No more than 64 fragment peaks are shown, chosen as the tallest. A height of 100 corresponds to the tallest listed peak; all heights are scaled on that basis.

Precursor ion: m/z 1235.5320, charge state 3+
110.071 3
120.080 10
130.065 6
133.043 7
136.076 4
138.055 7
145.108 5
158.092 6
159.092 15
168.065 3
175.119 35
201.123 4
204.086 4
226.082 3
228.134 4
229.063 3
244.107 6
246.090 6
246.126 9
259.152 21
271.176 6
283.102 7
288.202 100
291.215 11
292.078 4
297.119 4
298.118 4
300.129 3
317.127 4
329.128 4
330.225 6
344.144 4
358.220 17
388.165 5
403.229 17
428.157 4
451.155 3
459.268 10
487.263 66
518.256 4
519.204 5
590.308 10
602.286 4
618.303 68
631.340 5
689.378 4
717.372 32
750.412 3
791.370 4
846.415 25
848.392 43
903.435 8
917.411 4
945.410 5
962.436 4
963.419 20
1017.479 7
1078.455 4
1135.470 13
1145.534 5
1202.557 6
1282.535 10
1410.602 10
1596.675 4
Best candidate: [iTRAQ4plex]-NVEMVEGNQGQMC[Carbamidomethyl]INMEWGAFGDN[Deamidated]GC[Carbamidomethyl]LDDIR
Confidence in the match: 99%
PTMs: an iTRAQ 4-plex tag on the N-terminus, carbamidomethylation on C13, deamidation on N24 and carbamidomethylation on C26
Elemental formula: C149[13C]3H234N43[15N]O54S5
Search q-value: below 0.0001
From protein: Hexokinase-1 (Hk1, P17710)
Residues: 748-778
Protein's organism: Mus musculus
Precursor neutral mass: 3703.574 Da
Stretches of unproven order: Q11-E17, G19-A20
Identified fragments: 120.08: imm. F; 133.04: imm. C(cam); 145.11: whole tag; 158.09: y1-NH3; 159.09: imm. W; 175.12: y1; 228.13: int(IN); 244.11: int(WG); 246.09: int(NM); 259.15: b1; 271.18: y2-NH3; 288.20: y2; 292.08: int(MC[Carbamidomethyl]); 300.13: int(GNQ); 317.13: int(GQM); 330.23: a2; 344.14: int(LDD); 358.22: b2; 388.17: int(C[Carbamidomethyl]IN); 403.23: y3; 459.27: a3; 487.26: b3; 518.26: y4; 519.20: int(MC[Carbamidomethyl]IN); 590.31: a4; 618.30: b4; 631.34: y5; 689.38: a5; 717.37: b5; 791.37: y6; 846.42: b6; 848.39: y7; 903.44: b7; 945.41: y8-H2O; 963.42: y8; 1017.48: b8; 1078.46: y9; 1135.47: y10; 1145.53: b9; 1202.56: b10; 1282.54: y11; 1410.60: y13; 1596.68: y14

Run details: This one is from Mus musculus. Sample details: material: sperm; itraq mix: Cmtm4 knockout and wild type. Proteins were digested with trypsin. Recorded on Q Exactive.